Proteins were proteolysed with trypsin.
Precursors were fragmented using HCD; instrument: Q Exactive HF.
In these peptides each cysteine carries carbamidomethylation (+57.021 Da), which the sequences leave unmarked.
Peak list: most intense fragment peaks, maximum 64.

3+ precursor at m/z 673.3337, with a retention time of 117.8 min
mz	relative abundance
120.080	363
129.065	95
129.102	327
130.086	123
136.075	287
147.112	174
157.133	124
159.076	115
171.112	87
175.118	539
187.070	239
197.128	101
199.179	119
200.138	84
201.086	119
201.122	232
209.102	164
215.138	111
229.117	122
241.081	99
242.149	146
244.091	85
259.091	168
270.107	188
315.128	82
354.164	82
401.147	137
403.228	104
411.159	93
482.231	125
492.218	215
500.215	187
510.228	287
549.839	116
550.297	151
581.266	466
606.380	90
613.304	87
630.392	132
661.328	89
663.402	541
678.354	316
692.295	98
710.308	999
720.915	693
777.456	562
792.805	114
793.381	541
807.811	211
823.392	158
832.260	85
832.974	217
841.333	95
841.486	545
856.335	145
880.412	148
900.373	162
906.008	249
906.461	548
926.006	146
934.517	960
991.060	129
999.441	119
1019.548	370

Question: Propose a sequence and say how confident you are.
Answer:
#1 EEIQPGDMVIIDQFIDR	near certain, 99%

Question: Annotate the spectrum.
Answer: 120.080 imm. F; 175.118 y1; 241.081 b2-H2O; 259.091 b2; 270.107 int. PGD; 354.164 b3-H2O; 401.147 int. PGDM; 403.228 y3; 500.215 int. PGDMV; 550.297 y4; 661.328 y5-NH3; 678.354 y5; 793.381 y6; 900.373 b8; 906.461 y7; 999.441 b9; 1019.548 y8

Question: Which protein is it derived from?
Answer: S-methyl-5'-thioadenosine phosphorylase (Mtap, Q9CQ65), residues 100 to 116.

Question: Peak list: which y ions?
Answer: y1, y3, y4, y5, y6, y7 and y8.

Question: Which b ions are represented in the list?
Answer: b2, b8 and b9.